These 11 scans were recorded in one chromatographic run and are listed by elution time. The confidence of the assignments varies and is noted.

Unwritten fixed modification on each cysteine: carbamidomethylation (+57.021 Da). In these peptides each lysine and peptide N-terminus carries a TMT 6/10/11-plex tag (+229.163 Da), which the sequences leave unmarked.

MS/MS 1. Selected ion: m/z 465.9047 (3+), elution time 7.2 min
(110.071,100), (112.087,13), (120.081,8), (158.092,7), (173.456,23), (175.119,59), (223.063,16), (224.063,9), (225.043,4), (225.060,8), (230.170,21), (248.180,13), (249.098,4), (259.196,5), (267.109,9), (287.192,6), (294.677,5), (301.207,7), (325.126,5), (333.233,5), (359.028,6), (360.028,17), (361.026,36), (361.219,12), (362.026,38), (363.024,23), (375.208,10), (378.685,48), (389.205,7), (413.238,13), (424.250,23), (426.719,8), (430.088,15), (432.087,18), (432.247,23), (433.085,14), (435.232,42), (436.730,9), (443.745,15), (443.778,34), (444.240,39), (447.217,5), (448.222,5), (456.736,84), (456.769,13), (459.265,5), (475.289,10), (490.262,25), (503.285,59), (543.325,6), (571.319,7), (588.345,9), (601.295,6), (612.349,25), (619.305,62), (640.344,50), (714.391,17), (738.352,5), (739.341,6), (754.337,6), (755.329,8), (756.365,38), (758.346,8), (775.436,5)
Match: AMAHHEESVR, 99%
Modifications: only the fixed ones; Monoisotopic mass: 1394.6928 Da; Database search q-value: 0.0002
Ion assignments:
(110.071,100) "immonium H", (112.087,13) "immonium R-NH3", (120.081,8) "?", (158.092,7) "y1-NH3", (173.456,23) "?", (175.119,59) "y1", (223.063,16) "?", (224.063,9) "?", (225.043,4) "?", (225.060,8) "?", (230.170,21) "tag ion", (248.180,13) "?", (249.098,4) "int. HE-H2O", (259.196,5) "?", (267.109,9) "int. HE", (287.192,6) "?", (294.677,5) "?", (301.207,7) "b1", (325.126,5) "?", (333.233,5) "?", (359.028,6) "?", (360.028,17) "?", (361.026,36) "?", (361.219,12) "y3", (362.026,38) "?", (363.024,23) "?", (375.208,10) "?", (378.685,48) "y6++", (389.205,7) "b5++", (413.238,13) "?", (424.250,23) "?", (426.719,8) "?", (430.088,15) "?", (432.087,18) "?", (432.247,23) "b2", (433.085,14) "?", (435.232,42) "?", (436.730,9) "?", (443.745,15) "?", (443.778,34) "?", (444.240,39) "?", (447.217,5) "y7++", (448.222,5) "?", (456.736,84) "?", (456.769,13) "?", (459.265,5) "?", (475.289,10) "a3", (490.262,25) "y4", (503.285,59) "b3", (543.325,6) "?", (571.319,7) "?", (588.345,9) "?", (601.295,6) "y5-H2O", (612.349,25) "a4", (619.305,62) "y5", (640.344,50) "b4", (714.391,17) "?", (738.352,5) "y6-H2O", (739.341,6) "y6-NH3", (754.337,6) "?", (755.329,8) "?", (756.365,38) "y6", (758.346,8) "?", (775.436,5) "?"

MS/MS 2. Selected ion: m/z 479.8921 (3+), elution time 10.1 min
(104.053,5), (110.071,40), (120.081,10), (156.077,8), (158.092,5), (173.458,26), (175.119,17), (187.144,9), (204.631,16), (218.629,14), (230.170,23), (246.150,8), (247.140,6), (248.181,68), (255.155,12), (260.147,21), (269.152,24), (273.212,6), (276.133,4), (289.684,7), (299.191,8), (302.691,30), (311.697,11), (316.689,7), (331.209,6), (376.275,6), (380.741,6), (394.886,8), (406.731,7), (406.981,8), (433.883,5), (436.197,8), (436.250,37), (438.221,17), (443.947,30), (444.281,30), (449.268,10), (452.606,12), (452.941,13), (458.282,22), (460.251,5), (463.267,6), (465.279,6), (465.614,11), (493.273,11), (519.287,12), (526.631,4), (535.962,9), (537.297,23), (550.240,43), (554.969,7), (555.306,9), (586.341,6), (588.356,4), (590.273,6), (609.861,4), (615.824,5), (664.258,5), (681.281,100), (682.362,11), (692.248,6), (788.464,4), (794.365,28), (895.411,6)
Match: none found

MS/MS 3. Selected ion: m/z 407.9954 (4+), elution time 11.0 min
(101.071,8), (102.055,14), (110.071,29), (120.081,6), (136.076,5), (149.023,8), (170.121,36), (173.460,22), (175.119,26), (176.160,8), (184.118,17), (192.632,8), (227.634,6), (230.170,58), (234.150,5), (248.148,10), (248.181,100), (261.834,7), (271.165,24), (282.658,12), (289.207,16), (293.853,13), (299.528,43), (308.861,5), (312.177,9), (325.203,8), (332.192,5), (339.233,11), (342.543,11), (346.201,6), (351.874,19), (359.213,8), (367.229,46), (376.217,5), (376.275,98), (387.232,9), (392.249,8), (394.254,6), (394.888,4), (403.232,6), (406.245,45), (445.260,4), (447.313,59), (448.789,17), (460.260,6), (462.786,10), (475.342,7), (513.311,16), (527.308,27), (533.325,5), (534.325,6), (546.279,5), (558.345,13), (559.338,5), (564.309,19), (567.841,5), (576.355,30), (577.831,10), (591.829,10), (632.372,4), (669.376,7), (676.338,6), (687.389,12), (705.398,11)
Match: unidentified

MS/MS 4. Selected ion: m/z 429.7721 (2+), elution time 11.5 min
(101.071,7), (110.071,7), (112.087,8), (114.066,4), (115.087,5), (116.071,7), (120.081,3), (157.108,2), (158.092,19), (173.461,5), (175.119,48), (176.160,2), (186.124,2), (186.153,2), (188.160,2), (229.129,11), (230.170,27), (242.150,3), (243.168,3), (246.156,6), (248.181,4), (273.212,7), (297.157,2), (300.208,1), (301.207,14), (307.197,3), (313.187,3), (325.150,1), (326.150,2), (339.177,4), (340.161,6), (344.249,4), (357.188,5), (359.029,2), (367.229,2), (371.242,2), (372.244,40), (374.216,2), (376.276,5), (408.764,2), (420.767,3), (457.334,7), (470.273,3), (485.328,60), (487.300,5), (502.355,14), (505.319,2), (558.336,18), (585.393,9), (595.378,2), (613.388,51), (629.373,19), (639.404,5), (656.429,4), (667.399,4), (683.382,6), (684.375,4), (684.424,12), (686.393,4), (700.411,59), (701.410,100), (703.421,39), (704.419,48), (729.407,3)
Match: not identified

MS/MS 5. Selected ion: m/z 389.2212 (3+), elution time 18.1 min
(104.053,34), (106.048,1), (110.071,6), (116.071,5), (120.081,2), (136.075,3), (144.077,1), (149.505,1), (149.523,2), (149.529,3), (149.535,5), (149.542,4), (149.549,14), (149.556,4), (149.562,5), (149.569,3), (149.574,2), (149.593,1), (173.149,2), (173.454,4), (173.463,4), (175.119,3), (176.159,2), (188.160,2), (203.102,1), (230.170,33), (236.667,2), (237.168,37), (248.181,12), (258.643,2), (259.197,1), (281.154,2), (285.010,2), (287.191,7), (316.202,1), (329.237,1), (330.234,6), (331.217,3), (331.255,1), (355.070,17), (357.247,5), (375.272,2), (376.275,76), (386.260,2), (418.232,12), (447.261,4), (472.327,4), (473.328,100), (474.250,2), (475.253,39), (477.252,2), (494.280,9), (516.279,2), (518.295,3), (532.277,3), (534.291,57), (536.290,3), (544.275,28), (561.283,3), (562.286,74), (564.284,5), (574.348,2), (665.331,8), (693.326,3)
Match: GMGSMPK, 99%
Modifications: only the fixed ones; Monoisotopic mass: 1164.6401 Da; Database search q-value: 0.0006
Ion assignments:
(104.053,34) "immonium M", (106.048,1) "?", (110.071,6) "?", (116.071,5) "?", (120.081,2) "?", (136.075,3) "?", (144.077,1) "?", (149.505,1) "?", (149.523,2) "?", (149.529,3) "?", (149.535,5) "?", (149.542,4) "?", (149.549,14) "?", (149.556,4) "?", (149.562,5) "?", (149.569,3) "?", (149.574,2) "?", (149.593,1) "?", (173.149,2) "?", (173.454,4) "?", (173.463,4) "?", (175.119,3) "?", (176.159,2) "?", (188.160,2) "?", (203.102,1) "?", (230.170,33) "tag ion", (236.667,2) "?", (237.168,37) "y2++", (248.181,12) "?", (258.643,2) "?", (259.197,1) "a1", (281.154,2) "?", (285.010,2) "?", (287.191,7) "b1", (316.202,1) "?", (329.237,1) "?", (330.234,6) "?", (331.217,3) "?", (331.255,1) "?", (355.070,17) "?", (357.247,5) "?", (375.272,2) "?", (376.275,76) "y1", (386.260,2) "?", (418.232,12) "b2", (447.261,4) "a3", (472.327,4) "?", (473.328,100) "y2", (474.250,2) "?", (475.253,39) "b3", (477.252,2) "?", (494.280,9) "?", (516.279,2) "?", (518.295,3) "?", (532.277,3) "?", (534.291,57) "a4", (536.290,3) "?", (544.275,28) "b4-H2O", (561.283,3) "?", (562.286,74) "b4", (564.284,5) "?", (574.348,2) "?", (665.331,8) "a5", (693.326,3) "b5"

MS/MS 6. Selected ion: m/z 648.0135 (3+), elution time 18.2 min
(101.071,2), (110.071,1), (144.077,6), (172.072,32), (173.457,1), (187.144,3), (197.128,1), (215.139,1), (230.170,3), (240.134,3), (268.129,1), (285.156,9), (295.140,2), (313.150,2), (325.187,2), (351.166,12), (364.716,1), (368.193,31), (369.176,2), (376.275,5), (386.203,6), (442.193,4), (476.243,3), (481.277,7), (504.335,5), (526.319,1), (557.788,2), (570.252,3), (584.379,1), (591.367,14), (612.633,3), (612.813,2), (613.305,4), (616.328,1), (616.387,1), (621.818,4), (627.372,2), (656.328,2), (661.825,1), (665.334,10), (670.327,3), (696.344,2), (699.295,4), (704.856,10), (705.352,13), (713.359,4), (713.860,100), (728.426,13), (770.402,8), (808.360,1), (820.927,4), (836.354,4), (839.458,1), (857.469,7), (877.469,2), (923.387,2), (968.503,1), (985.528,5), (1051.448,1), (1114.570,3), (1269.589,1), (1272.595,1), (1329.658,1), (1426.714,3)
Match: no reliable match

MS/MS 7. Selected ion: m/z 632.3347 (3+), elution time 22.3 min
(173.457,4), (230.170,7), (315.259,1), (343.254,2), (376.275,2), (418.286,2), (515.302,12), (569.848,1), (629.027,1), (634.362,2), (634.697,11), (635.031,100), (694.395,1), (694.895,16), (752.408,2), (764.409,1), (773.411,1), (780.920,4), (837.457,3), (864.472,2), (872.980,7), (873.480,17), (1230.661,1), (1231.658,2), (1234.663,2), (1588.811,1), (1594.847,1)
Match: no peptide assigned

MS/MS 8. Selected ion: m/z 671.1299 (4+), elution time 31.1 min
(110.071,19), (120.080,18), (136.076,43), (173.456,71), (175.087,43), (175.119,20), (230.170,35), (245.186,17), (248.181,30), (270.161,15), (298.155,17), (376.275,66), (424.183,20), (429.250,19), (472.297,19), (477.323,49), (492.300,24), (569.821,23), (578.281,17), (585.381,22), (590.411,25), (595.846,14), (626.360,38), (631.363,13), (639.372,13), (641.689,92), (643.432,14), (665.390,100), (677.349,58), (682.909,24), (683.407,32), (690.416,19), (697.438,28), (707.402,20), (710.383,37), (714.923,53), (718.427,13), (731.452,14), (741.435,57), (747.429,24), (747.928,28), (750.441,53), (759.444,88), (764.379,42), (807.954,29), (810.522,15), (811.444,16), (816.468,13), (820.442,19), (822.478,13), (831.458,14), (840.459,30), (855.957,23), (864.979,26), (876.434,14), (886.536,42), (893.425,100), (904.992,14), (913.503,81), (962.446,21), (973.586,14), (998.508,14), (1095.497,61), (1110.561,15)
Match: EILSSPPNDAVGELEQQLKR, 99%
Modifications: only the fixed ones; Monoisotopic mass: 2680.4801 Da; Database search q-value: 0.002
Ion assignments:
(110.071,19) "?", (120.080,18) "?", (136.076,43) "?", (173.456,71) "?", (175.087,43) "?", (175.119,20) "y1", (230.170,35) "tag ion", (245.186,17) "?", (248.181,30) "?", (270.161,15) "?", (298.155,17) "?", (376.275,66) "?", (424.183,20) "int. PPND", (429.250,19) "?", (472.297,19) "b2", (477.323,49) "?", (492.300,24) "?", (569.821,23) "?", (578.281,17) "?", (585.381,22) "b3", (590.411,25) "?", (595.846,14) "?", (626.360,38) "?", (631.363,13) "?", (639.372,13) "?", (641.689,92) "y15+++", (643.432,14) "?", (665.390,100) "y9++", (677.349,58) "?", (682.909,24) "?", (683.407,32) "?", (690.416,19) "?", (697.438,28) "?", (707.402,20) "?", (710.383,37) "?", (714.923,53) "y10++", (718.427,13) "?", (731.452,14) "a5", (741.435,57) "b5-H2O", (747.429,24) "?", (747.928,28) "?", (750.441,53) "y11++", (759.444,88) "b5", (764.379,42) "?", (807.954,29) "y12++", (810.522,15) "?", (811.444,16) "?", (816.468,13) "?", (820.442,19) "?", (822.478,13) "?", (831.458,14) "?", (840.459,30) "?", (855.957,23) "?", (864.979,26) "y13++", (876.434,14) "?", (886.536,42) "?", (893.425,100) "?", (904.992,14) "y14-NH3++", (913.503,81) "y14++", (962.446,21) "?", (973.586,14) "?", (998.508,14) "?", (1095.497,61) "?", (1110.561,15) "?"

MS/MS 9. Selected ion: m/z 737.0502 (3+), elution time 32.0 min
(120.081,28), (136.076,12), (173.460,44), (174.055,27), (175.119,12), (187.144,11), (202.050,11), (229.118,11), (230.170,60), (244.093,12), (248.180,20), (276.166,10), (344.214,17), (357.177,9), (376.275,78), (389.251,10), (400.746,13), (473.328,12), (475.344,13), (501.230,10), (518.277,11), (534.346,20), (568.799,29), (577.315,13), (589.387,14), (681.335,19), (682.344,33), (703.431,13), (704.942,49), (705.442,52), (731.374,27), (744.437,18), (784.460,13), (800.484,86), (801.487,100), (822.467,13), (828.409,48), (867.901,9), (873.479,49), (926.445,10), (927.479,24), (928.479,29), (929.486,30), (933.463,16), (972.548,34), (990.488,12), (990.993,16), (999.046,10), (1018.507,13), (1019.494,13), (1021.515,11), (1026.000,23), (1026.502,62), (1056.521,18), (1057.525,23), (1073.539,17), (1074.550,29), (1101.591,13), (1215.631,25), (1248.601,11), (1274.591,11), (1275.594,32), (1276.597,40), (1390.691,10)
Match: no confident match

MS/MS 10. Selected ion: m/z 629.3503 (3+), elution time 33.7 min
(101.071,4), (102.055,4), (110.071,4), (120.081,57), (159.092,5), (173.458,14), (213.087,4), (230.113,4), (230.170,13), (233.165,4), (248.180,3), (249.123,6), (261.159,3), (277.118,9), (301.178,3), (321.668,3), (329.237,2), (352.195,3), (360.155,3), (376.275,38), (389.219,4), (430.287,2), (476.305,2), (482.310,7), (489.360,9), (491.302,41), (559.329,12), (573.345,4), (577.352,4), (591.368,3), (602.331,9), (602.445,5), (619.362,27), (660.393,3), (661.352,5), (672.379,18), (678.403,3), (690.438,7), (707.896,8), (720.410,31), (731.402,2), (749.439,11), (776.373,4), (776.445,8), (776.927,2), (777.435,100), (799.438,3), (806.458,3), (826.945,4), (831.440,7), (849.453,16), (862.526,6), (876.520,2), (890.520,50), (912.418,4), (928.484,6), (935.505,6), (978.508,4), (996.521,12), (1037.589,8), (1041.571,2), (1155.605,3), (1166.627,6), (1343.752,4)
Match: not identified

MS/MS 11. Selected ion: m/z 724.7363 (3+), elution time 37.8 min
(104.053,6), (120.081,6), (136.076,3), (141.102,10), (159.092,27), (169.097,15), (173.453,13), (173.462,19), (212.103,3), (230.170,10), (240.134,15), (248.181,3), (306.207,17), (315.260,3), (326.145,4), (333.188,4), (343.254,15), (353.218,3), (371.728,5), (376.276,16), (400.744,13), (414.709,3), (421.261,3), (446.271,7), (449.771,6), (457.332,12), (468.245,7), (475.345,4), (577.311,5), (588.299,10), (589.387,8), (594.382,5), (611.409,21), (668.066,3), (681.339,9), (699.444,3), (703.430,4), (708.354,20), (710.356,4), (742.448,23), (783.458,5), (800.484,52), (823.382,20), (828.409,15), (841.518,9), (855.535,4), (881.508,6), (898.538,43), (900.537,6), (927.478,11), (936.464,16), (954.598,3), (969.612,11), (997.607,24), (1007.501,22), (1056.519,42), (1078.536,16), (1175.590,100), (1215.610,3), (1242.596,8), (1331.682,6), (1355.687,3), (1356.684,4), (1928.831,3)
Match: unassigned

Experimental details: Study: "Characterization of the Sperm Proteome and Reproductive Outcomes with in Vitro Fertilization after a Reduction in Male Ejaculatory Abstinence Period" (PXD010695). The analysed material came from Homo sapiens. Conditions of this sample: material: sperm from semen; clinical group: normal. Peptides were produced with trypsin as the protease. Mass spectrometer: Orbitrap Fusion. Fragmentation method: HCD.